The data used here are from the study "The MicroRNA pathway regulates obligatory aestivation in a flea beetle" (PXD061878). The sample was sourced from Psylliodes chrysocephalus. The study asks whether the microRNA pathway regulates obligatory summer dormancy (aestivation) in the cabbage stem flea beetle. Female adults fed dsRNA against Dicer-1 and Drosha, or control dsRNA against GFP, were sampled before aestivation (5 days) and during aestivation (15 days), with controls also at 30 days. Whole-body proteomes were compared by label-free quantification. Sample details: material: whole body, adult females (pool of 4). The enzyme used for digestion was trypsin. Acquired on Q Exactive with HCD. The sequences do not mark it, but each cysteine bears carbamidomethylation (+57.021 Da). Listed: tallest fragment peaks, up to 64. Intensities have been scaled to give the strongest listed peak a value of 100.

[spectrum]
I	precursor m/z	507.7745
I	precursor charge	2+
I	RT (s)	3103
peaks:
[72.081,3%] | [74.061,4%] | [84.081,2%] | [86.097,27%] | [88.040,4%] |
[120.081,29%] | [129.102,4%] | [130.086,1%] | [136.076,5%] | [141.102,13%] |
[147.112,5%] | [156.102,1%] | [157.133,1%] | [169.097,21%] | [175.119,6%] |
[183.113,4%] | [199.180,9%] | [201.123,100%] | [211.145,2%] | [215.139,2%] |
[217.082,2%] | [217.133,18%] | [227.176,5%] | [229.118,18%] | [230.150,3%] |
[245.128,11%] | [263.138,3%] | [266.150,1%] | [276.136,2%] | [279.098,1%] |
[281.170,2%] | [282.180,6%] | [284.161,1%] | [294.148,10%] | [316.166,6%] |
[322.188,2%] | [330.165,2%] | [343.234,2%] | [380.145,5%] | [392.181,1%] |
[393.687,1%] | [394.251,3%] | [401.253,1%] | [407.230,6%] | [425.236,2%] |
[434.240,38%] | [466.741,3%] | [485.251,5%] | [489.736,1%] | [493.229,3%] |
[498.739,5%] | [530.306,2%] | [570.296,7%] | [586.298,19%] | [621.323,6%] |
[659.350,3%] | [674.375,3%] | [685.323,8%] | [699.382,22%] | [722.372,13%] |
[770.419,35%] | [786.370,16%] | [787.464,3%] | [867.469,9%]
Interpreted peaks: y1+ +R 175.119 | y2+ +F 322.188 | y3+ +Y 485.251 | y4+ +T 586.298 | y5+ +L 699.382 | y6+ +A 770.419 | y7+ +P 867.469 | y7++ 434.240 | b2+ +FP 245.128 | b3+ +A 316.166 | y7-H2O++ 425.236 | a2+ 217.133 | int PA-CO 141.102 | int PA 169.097 | int LT 215.139 | int PAL 282.180 | imm. T 74.061 | imm. L/I 86.097 | imm. F 120.081 | imm. Y 136.076
Best match: FPALTYFR (99%)
Modifications: none
Share of listed intensity explained: 50%
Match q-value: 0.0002
Organism: Psylliodes chrysocephalus
Precursor neutral mass: 1013.534 Da
Order taken from the database: none